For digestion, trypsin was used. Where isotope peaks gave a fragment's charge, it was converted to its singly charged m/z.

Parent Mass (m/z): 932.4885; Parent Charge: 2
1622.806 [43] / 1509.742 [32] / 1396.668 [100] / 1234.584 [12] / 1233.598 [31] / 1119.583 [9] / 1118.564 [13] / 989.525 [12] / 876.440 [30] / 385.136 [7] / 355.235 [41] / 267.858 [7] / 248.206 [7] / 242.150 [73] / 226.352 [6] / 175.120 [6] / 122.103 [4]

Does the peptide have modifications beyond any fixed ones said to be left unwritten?
No, none.

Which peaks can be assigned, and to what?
{"175.120": "y1 +R", "876.440": "y7", "989.525": "y8 +I", "1118.564": "y9 +E", "1233.598": "y10 +D", "1396.668": "y11 +Y", "1509.742": "y12 +L", "1622.806": "y13 +L", "242.150": "b2 +LQ", "355.235": "b3 +L"}

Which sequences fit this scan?
LQLLYDEITQEELTR [99%]

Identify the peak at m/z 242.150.
Ion b2 is the peak at m/z 242.150: the first 2 residues (LQ), charge 1+.

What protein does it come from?
Gametogenetin-binding protein 2-like (LOC113491730, A0A7E5V8R4, Trichoplusia ni), residues 360 to 374.